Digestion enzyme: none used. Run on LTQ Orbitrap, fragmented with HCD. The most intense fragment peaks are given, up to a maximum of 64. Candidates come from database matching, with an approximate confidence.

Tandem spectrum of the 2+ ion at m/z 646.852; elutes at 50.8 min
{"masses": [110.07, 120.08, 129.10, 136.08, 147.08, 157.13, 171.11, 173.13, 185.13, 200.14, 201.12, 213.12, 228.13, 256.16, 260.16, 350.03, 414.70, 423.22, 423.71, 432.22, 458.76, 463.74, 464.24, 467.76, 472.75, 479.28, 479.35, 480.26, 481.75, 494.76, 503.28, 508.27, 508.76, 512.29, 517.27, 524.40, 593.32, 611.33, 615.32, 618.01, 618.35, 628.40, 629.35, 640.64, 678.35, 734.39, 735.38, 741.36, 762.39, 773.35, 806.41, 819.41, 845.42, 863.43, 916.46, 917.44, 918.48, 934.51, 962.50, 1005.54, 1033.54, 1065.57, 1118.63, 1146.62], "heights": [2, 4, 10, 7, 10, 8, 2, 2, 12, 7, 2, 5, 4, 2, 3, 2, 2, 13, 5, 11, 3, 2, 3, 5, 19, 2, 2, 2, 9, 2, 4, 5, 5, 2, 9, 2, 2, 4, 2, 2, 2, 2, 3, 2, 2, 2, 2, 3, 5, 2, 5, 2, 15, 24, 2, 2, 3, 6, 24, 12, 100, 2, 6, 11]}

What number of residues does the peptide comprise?
A total of 12 residues.

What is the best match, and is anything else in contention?
NLQRSYTVAIAG (99%)

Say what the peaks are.
ion	m/z
imm(Y)	136.08
y2	147.08
internal AI-CO	157.13
internal VA	171.11
internal TV-CO	173.13
internal AI	185.13
a2	200.14
internal TV	201.12
b2	228.13
internal AIA	256.16
y3	260.16
b7-H2O++	423.22
b7-NH3++	423.71
b7++	432.22
b8-H2O++	472.75
b8++	481.75
b9-H2O++	508.27
b9-NH3++	508.76
b4	512.29
b9++	517.27
a6	734.39
b6	762.39
b7-H2O	845.42
b7	863.43
a8	934.51
b8	962.50
a9	1005.54
b9	1033.54
y10	1065.57
a10	1118.63
b10	1146.62

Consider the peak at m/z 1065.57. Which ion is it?
mz=1065.57; ion=y10; description=the last 10 residues (QRSYTVAIAG), charge 1+